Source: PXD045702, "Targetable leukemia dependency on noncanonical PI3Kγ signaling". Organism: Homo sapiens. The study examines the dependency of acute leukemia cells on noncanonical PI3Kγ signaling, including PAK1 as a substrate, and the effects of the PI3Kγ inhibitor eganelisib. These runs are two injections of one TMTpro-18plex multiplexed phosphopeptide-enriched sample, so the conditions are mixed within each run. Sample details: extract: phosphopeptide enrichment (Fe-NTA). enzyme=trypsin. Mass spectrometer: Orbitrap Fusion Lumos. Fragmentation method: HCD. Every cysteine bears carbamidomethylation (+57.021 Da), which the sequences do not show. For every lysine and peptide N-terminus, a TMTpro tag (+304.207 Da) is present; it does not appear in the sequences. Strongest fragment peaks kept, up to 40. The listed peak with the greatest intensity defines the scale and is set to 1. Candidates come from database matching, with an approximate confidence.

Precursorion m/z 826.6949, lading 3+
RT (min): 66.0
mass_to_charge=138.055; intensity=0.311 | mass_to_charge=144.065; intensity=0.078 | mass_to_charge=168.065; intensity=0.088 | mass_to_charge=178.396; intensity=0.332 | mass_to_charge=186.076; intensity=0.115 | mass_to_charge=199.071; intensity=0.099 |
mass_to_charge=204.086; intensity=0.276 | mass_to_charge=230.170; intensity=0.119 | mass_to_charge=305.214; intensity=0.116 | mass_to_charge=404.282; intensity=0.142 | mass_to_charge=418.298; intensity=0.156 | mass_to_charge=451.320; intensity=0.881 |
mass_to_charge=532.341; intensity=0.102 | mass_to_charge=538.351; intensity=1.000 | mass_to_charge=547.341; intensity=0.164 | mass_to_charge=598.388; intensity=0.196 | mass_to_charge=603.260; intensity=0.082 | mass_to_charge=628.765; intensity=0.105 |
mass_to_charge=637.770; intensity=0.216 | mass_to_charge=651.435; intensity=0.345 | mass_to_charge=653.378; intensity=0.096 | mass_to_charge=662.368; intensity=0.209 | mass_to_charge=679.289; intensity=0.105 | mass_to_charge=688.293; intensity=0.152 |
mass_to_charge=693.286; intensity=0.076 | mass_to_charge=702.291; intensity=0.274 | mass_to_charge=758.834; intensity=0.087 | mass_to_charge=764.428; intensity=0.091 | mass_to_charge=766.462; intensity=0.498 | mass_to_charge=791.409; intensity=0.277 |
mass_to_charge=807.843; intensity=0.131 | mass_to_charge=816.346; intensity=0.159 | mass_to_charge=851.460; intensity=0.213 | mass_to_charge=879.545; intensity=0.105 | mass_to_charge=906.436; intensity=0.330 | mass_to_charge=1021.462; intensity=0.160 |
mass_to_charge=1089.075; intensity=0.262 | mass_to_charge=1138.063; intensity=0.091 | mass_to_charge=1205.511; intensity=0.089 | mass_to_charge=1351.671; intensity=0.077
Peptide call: LEDEDDS(ph)DS(ph)ELDLSK
Confidence: secure, 99%
Could also be: nothing close
Modifications: phosphorylation on S7 and phosphorylation on S9
Calculated monoisotopic mass: 2477.0633 Da
Species: Homo sapiens
Observed mass: 2477.063 Da
Order taken from the database: S7-E10
Fragment matches: {"538.351": "y2", "451.320": "y1", "766.462": "y4", "651.435": "y3", "906.436": "b5", "791.409": "b4", "662.368": "b3", "547.341": "b2", "1021.462": "b6", "418.298": "b1", "305.214": "tag ion", "879.545": "y5", "1205.511": "b8-H3PO4"}